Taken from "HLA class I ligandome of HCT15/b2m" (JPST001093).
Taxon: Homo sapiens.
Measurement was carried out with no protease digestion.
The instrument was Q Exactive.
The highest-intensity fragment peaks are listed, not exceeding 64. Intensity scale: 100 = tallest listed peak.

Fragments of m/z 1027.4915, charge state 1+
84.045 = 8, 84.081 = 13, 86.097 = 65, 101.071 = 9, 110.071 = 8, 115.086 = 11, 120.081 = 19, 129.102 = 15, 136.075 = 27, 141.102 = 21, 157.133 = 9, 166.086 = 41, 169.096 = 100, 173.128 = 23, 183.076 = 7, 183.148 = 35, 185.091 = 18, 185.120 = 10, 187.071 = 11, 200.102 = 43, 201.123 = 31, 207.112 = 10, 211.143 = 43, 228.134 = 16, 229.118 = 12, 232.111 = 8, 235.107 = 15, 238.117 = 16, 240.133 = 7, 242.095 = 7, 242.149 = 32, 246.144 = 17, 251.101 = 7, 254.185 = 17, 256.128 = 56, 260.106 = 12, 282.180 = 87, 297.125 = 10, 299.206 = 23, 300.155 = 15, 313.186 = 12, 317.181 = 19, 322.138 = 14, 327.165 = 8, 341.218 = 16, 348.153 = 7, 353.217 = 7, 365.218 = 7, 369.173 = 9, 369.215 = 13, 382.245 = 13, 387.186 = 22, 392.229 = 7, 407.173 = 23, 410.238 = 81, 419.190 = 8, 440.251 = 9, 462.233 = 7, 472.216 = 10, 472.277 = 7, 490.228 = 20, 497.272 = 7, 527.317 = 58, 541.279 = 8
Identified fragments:
m/z 166.086: y1 +F
m/z 297.125: y2 +M
m/z 235.107: b2 +AY
m/z 322.138: b3 +S
m/z 419.190: b4 +P
m/z 490.228: b5 +A
m/z 407.173: y3-H2O
m/z 472.216: b5-H2O
m/z 207.112: a2
m/z 462.233: a5
m/z 84.045: imm Q-NH3
m/z 86.097: imm L/I
m/z 101.071: imm Q
m/z 120.081: imm F
m/z 136.075: imm Y
Sequences that fit:
1) AYSPAIQMF	firm
Modified residues: none
Molecular formula: C48H70N10O13S
Share of listed intensity explained: 22%
Backbone bonds with an ion: 6 of 8
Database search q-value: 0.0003
Protein's organism: Homo sapiens